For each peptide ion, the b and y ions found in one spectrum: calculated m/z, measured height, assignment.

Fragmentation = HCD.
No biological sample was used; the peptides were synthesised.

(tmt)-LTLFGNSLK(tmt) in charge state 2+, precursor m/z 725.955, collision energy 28
343.254|999 (b1)
376.276|659 (y1)
444.302|549 (b2)
489.360|180 (y2)
557.386|599 (b3)
576.392|180 (y3)
690.435|200 (y4)
704.454|739 (b4)
747.456|699 (y5)
761.476|140 (b5)
875.519|110 (b6)
894.525|549 (y6)
962.551|100 (b7)
1007.609|230 (y7)
1075.635|160 (b8)
1108.656|460 (y8)

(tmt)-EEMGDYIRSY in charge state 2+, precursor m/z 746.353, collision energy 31
182.081|30 (y1)
269.113|60 (y2)
359.213|120 (b1)
425.214|40 (y3)
488.255|170 (b2)
538.298|60 (y4)
612.300|340 (b8++)
619.296|70 (b3)
655.816|100 (b9++)
676.317|40 (b4)
701.362|749 (y5)
791.344|999 (b5)
816.389|20 (y6)
873.410|80 (y7)
954.408|410 (b6)
1004.451|180 (y8)
1067.492|160 (b7)
1133.493|170 (y9)

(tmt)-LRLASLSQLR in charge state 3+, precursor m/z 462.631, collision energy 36
175.119|999 (y1)
250.181|380 (b2++)
252.150|20 (y4++)
288.203|110 (y2)
306.723|40 (b3++)
342.242|60 (b4++)
343.254|160 (b1)
385.758|130 (b5++)
416.262|150 (y3)
442.300|200 (b6++)
485.816|470 (b7++)
503.294|829 (y4)
522.320|30 (y9++)
549.845|739 (b8++)
606.387|270 (b9++)
616.378|879 (y5)
703.410|519 (y6)
770.509|50 (b5)
774.447|300 (y7)
883.593|30 (b6)
887.531|200 (y8)
970.625|110 (b7)
1098.683|90 (b8)

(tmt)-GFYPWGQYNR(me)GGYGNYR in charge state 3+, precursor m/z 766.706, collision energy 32
175.119|290 (y1)
287.192|150 (b1)
338.182|40 (y2)
434.260|390 (b2)
452.225|10 (y3)
478.738|30 (y8++)
509.247|60 (y4)
535.760|30 (y9++)
597.323|999 (b3)
617.292|50 (y10++)
672.310|20 (y5)
681.321|20 (y11++)
694.376|50 (b4)
709.832|70 (y12++)
729.331|80 (y6)
756.883|130 (b10++)
785.394|20 (b11++)
786.353|290 (y7)
802.871|60 (y13++)
813.904|60 (b12++)
851.398|559 (y14++)
880.456|160 (b5)
895.436|40 (b13++)
923.947|60 (b14++)
932.929|190 (y15++)
937.477|130 (b6)
980.968|190 (b15++)
1006.464|110 (y16++)
1062.500|140 (b16++)
1065.536|160 (b7)
1070.513|250 (y9)
1228.599|30 (b8)

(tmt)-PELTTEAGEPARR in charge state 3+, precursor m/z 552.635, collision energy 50
175.119|729 (y1)
201.632|10 (y3++)
250.159|170 (y4++)
327.223|10 (b1)
331.220|20 (y2)
378.709|40 (y7++)
402.257|20 (y3)
456.266|999 (b2)
499.310|80 (y4)
569.350|330 (b3)
670.397|170 (b4)
685.374|20 (y6)
756.411|20 (y7)
771.445|60 (b5)
885.454|10 (y8)
900.488|60 (b6)
971.525|10 (b7)

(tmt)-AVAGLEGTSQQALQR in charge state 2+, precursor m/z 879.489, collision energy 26
175.119|410 (y1)
301.207|789 (b1)
303.178|120 (y2)
400.276|999 (b2)
416.262|90 (y3)
471.313|729 (b3)
487.299|120 (y4)
528.334|290 (b4)
615.357|90 (y5)
641.418|460 (b5)
679.855|10 (y13++)
729.389|30 (y14++)
743.416|80 (y6)
770.461|699 (b6)
827.482|120 (b7)
830.448|160 (y7)
928.530|170 (b8)
931.496|90 (y8)
988.517|659 (y9)
1015.562|90 (b9)
1117.560|380 (y10)
1143.621|80 (b10)
1230.644|110 (y11)
1271.679|110 (b11)
1287.665|440 (y12)
1342.716|110 (b12)
1358.702|569 (y13)
1455.800|110 (b13)
1457.771|300 (y14)
1583.859|130 (b14)

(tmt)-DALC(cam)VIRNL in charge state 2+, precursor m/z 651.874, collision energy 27
246.145|70 (y2)
345.197|539 (b1)
402.246|70 (y3)
416.234|120 (b2)
515.330|90 (y4)
529.305|999 (b7++)
586.326|480 (b8++)
614.398|80 (y5)
689.349|140 (b4)
774.429|170 (y6)
788.417|290 (b5)
901.501|180 (b6)
958.550|290 (y8)

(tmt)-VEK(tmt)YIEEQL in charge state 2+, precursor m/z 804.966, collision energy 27
260.160|70 (y2)
329.239|120 (b1)
389.203|20 (y3)
458.281|80 (b2)
489.805|100 (b4++)
518.246|20 (y4)
546.347|240 (b5++)
610.868|440 (b6++)
675.389|619 (b7++)
739.419|999 (b8++)
815.539|30 (b3)
978.602|30 (b4)
1091.687|60 (b5)
1151.651|40 (y7)
1220.729|40 (b6)
1280.694|60 (y8)
1349.772|60 (b7)

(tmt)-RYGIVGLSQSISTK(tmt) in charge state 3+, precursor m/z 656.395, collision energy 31
376.276|375 (y1)
409.758|62 (b5++)
438.269|94 (b6++)
477.323|281 (y2)
494.811|156 (b7++)
538.327|156 (b8++)
564.355|999 (y3)
602.356|500 (b9++)
645.872|624 (b10++)
677.440|250 (y4)
702.414|281 (b11++)
745.930|156 (b12++)
764.472|406 (y5)
796.454|62 (b13++)
818.509|62 (b5)
875.530|187 (b6)
892.530|94 (y6)
979.562|94 (y7)
988.614|94 (b7)
1075.646|94 (b8)
1203.705|31 (b9)
1290.737|62 (b10)

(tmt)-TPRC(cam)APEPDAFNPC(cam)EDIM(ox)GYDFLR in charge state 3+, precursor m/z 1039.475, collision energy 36
175.119|140 (y1)
288.203|30 (y2)
292.690|20 (b3++)
331.218|100 (b1)
372.705|20 (b4++)
408.223|40 (b5++)
435.271|300 (y3)
456.750|30 (b6++)
521.271|280 (b7++)
550.298|70 (y4)
569.797|30 (b8++)
627.311|999 (b9++)
662.829|380 (b10++)
713.362|40 (y5)
736.364|270 (b11++)
744.402|10 (b4)
766.331|70 (y12++)
770.383|190 (y6)
793.385|599 (b12++)
815.440|50 (b5)
841.912|30 (b13++)
917.419|90 (y7)
921.927|30 (b14++)
986.448|40 (b15++)
1030.503|90 (y8)
1041.535|160 (b7)
1043.962|230 (b16++)
1100.504|30 (b17++)
1145.530|50 (y9)
1253.615|200 (b9)
1274.572|60 (y10)
1324.652|90 (b10)
1434.603|30 (y11)
1471.720|60 (b11)
1531.656|80 (y12)
1585.763|120 (b12)